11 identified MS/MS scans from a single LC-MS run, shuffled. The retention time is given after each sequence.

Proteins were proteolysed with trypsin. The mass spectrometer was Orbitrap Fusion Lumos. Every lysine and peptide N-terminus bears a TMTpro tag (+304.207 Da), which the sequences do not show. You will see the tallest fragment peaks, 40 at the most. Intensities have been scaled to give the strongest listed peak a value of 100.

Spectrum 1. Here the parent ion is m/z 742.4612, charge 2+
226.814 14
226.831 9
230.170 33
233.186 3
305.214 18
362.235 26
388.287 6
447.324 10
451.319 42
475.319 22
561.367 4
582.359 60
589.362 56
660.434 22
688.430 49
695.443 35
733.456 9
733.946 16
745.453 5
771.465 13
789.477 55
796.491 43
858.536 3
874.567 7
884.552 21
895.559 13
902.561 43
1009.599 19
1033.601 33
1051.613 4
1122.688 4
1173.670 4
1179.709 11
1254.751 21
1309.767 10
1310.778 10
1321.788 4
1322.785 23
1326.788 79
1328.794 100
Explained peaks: 451.319 y1; 582.359 y2; 695.443 y3; 796.491 y4; 895.559 y5; 1009.599 y6; 1122.688 y7; 362.235 b1; 475.319 b2; 589.362 b3; 688.430 b4; 789.477 b5; 902.561 b6; 1033.601 b7; 771.465 b5-H2O; 884.552 b6-H2O; 447.324 a2; 561.367 a3; 660.434 a4; 874.567 a6; 733.456 precursor-H2O++; 733.946 precursor-NH3++; 305.214 tag ion
Matches:
1) GLNVTIMK, confident, 99%
Eluted at 71.2 min

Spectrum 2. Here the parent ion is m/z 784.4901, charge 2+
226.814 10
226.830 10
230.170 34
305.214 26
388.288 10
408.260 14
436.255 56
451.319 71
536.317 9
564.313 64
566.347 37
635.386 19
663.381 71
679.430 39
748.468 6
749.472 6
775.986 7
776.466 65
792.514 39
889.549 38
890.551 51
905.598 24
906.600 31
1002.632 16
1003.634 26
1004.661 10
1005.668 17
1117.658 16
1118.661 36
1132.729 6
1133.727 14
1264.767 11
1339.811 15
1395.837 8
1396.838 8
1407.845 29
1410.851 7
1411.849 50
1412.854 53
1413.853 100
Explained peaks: 451.319 y1; 566.347 y2; 679.430 y3; 792.514 y4; 905.598 y5; 1004.661 y6; 1132.729 y7; 436.255 b1; 564.313 b2; 663.381 b3; 776.466 b4; 889.549 b5; 1002.632 b6; 1117.658 b7; 408.260 a1; 536.317 a2; 635.386 a3; 748.468 a4; 305.214 tag ion
Matches:
1) MQVILLDK, confident, 99%
Eluted at 82.1 min

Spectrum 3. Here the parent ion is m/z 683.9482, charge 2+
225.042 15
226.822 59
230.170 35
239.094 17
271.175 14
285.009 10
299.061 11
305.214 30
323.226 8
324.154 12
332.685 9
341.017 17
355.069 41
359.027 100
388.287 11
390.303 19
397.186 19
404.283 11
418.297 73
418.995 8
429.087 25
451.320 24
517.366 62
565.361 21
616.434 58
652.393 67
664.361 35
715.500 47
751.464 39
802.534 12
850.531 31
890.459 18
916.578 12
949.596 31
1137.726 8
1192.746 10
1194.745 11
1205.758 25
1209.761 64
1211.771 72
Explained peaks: 451.320 y1; 565.361 y2; 652.393 y3; 751.464 y4; 850.531 y5; 949.596 y6; 418.297 b1; 517.366 b2; 616.434 b3; 715.500 b4; 802.534 b5; 916.578 b6; 390.303 a1; 305.214 tag ion
Matches:
1) LVVVSNK, confident, 99%
Eluted at 61.8 min

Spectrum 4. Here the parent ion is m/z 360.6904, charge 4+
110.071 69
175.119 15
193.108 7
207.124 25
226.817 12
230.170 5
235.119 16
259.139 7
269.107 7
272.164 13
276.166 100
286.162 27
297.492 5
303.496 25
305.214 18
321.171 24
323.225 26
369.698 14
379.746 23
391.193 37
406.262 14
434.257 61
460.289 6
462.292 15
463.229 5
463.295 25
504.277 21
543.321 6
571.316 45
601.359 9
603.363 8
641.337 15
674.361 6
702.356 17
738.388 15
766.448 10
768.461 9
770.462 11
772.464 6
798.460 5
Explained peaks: 175.119 y1; 276.166 y2; 391.193 y3; 504.277 y4; 641.337 y5; 321.171 y5++; 738.388 y6; 369.698 y6++; 434.257 b1; 571.316 b2; 286.162 b2++; 702.356 b3; 259.139 y2-NH3; 406.262 a1; 543.321 a2; 674.361 a3; 207.124 int(PH-CO); 235.119 int(PH); 269.107 int(HM); 463.229 int(PHID); 110.071 Imm-H; 305.214 tag ion
Matches:
1) EHMPHIDTR, confident, 99%
Eluted at 36.5 min

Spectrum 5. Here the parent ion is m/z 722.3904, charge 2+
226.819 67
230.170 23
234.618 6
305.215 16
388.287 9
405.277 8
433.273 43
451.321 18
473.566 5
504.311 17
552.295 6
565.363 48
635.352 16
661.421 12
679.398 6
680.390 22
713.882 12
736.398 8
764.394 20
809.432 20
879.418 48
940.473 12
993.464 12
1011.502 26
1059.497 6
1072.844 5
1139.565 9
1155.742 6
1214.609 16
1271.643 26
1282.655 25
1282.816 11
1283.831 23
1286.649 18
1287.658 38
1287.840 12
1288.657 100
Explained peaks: 451.321 y1; 565.363 y2; 680.390 y3; 809.432 y4; 940.473 y5; 1011.502 y6; 433.273 b1; 504.311 b2; 635.352 b3; 764.394 b4; 879.418 b5; 993.464 b6; 405.277 a1; 736.398 a4; 713.882 precursor-NH3++; 305.215 tag ion
Matches:
1) QAMEDNK, confident, 99%
Eluted at 37.8 min

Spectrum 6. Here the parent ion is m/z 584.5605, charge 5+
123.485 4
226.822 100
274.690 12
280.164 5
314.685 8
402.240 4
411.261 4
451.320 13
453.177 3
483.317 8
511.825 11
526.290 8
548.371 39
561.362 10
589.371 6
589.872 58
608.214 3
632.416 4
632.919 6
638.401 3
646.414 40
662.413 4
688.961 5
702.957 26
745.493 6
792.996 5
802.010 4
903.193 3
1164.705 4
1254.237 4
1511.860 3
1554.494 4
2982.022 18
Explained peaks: 451.320 y1; 548.371 y2; 274.690 y2++; 662.413 y3; 483.317 b3++; 511.825 b4++; 561.362 b5++; 589.872 b6++; 646.414 b7++; 702.957 b8++; 802.010 b10++; 792.996 b10-H2O++; 411.261 int(LPTV); 526.290 int(PTVLD)
Matches:
1) LKDGVGLLPTVLDVVENPK, confident, 99%
Eluted at 90.5 min

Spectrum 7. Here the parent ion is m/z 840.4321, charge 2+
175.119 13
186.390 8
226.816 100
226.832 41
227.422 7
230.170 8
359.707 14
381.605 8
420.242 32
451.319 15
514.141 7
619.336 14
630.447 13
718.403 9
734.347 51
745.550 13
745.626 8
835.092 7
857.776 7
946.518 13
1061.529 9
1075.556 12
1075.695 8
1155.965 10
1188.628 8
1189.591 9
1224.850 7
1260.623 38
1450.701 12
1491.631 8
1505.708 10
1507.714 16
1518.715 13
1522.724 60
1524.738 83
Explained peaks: 175.119 y1; 734.347 y6; 1061.529 y9; 1189.591 y10; 1260.623 y11; 420.242 b1; 619.336 b3; 718.403 b4; 946.518 b6; 1075.556 b7; 1188.628 b8
Matches:
1) DAQVLDELMGER, confident, 99%
Eluted at 81.6 min

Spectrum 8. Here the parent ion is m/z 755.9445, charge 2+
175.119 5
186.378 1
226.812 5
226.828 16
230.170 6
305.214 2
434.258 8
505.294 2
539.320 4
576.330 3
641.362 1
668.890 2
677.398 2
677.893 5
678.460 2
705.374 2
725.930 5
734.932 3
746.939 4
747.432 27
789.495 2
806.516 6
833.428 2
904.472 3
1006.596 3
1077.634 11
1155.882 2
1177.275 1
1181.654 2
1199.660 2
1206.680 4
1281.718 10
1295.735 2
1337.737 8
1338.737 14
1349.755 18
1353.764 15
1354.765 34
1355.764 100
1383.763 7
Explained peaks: 175.119 y1; 678.460 y3; 806.516 y4; 1006.596 y6; 1077.634 y7; 539.320 y7++; 434.258 b1; 505.294 b2; 576.330 b3; 705.374 b4; 833.428 b5; 904.472 b6; 668.890 b7++; 789.495 y4-NH3; 746.939 precursor-H2O++; 747.432 precursor-NH3++; 305.214 tag ion
Matches:
1) EAAEQAKR, confident, 99%
Eluted at 29.2 min

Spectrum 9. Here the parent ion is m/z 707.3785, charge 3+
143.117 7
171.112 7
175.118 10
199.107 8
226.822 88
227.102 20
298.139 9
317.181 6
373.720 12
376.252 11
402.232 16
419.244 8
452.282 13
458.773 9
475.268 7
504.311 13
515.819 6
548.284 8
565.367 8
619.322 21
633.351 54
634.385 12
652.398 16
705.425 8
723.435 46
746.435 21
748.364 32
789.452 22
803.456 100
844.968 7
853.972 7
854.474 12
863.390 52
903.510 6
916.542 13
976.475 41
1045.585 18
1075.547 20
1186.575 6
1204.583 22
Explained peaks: 175.118 y1; 419.244 y3; 548.284 y4; 619.322 y5; 748.364 y6; 863.390 y7; 976.475 y8; 1075.547 y9; 1204.583 y10; 376.252 b1; 504.311 b2; 633.351 b3; 746.435 b4; 803.456 b5; 916.542 b6; 1045.585 b7; 1186.575 y10-H2O; 143.117 int(LG-CO); 171.112 int(LG)
Matches:
1) AQELGIEVIDEAEMLR, confident, 99%
Eluted at 89.7 min

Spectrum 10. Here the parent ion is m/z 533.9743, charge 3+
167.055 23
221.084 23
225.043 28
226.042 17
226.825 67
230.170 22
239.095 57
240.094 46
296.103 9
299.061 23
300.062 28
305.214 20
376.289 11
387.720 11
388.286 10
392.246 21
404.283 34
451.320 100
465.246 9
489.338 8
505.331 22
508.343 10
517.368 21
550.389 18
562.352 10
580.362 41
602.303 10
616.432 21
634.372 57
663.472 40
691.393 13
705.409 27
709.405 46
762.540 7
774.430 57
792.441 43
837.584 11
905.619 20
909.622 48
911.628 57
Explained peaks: 451.320 y1; 580.362 y2; 709.405 y3; 392.246 b1; 505.331 b2; 634.372 b3; 705.409 b4; 792.441 b5; 562.352 y2-H2O; 691.393 y3-H2O; 774.430 b5-H2O; 305.214 tag ion
Matches:
1) SLEASVEEK, confident, 99%
Eluted at 55.0 min

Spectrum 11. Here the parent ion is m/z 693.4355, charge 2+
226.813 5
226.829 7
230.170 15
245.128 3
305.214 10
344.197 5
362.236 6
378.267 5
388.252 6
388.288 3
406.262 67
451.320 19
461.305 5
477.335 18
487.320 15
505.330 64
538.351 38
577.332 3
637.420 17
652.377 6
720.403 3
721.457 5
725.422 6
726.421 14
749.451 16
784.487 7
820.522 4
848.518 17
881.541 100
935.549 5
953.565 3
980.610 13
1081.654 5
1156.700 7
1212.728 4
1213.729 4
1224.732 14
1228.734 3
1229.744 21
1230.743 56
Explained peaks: 451.320 y1; 538.351 y2; 637.420 y3; 784.487 y4; 881.541 y5; 980.610 y6; 406.262 b1; 505.330 b2; 749.451 b4; 848.518 b5; 935.549 b6; 487.320 b2-H2O; 378.267 a1; 477.335 a2; 721.457 a4; 820.522 a5; 245.128 int(PF); 344.197 int(VPF); 305.214 tag ion
Matches:
1) TVPFVSK, confident, 99%
Eluted at 66.2 min